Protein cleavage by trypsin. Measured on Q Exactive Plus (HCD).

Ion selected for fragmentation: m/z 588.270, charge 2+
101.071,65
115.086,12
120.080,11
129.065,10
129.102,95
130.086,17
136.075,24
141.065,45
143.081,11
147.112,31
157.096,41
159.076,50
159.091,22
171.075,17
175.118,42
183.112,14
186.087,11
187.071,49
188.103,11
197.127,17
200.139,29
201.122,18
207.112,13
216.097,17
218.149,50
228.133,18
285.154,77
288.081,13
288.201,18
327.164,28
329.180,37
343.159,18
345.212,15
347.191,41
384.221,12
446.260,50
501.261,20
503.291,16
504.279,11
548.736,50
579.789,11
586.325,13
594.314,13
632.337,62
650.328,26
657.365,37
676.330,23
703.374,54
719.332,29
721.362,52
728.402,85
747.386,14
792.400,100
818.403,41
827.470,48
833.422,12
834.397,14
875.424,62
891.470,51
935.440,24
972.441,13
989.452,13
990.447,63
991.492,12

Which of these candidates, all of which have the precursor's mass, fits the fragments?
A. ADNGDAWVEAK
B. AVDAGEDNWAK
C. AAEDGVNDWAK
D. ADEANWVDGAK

It's A: ADNGDAWVEAK. Tally of matched b and y ions: 9 for A, 2 for B, 3 for C and 4 for D.

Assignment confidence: confident
Peaks accounted for:
147.11 → y1
218.15 → y2
347.19 → y3
446.26 → y4
632.34 → y5
703.37 → y6
818.40 → y7
875.42 → y8
187.07 → b2
129.10 → y1-H2O
130.09 → y1-NH3
200.14 → y2-H2O
201.12 → y2-NH3
329.18 → y3-H2O
972.44 → y9-NH3
159.08 → a2
159.09 → imm(W)